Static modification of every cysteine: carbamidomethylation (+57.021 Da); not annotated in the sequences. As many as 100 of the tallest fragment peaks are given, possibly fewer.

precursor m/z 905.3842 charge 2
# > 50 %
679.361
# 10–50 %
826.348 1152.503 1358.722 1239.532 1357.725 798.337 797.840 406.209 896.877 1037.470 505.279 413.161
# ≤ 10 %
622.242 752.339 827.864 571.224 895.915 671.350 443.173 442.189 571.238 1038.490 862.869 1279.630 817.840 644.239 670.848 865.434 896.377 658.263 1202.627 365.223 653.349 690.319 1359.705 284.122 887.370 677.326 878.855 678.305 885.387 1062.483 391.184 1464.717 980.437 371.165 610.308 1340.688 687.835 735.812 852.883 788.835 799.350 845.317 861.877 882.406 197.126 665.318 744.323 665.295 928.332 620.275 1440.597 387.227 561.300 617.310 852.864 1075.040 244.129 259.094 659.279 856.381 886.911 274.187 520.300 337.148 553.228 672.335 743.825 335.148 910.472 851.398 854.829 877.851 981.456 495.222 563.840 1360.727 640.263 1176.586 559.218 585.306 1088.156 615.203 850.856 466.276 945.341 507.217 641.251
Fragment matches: 406.21 is y3; 505.28 is y4; 665.32 is y5; 752.34 is y6; 865.43 is y7; 980.44 is y8; 1037.47 is y9; 1152.50 is y10; 1239.53 is y11; 620.28 is y11^2; 797.84 is y14^2; 826.35 is y15^2; 861.88 is y16^2; 442.19 is b5; 571.24 is b6; 658.26 is b7; 945.34 is b10; 788.84 is y14-18^2; 817.84 is y15-17^2; 852.86 is y16-18^2; 553.23 is b6-18; 640.26 is b7-18; 896.38 is precursor-18^2; 896.88 is precursor-17^2; 284.12 is internal-GPE; 443.17 is internal-PEES; 798.34 is y14^2 13C
Plausible peptides:
1) SAGPEESDGDLSCVCVK - confident, 99%
Elemental formula: C71H116N20O31S2; Precursor mass error: -1.0 ppm; Matched intensity: 39%; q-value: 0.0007; Cleavage: one end was not made by the enzyme

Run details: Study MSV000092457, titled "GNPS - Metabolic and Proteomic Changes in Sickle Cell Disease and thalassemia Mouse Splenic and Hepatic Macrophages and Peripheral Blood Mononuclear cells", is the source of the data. The sample material stems from Mus musculus. Sample conditions: material: spleen macrophages; health: beta-thalassemia; genotype: Hbbth3/+ (heterozygous beta1/beta2 globin deletion). Digestion of the proteins employed trypsin. Spectrometer: timsTOF Pro 2.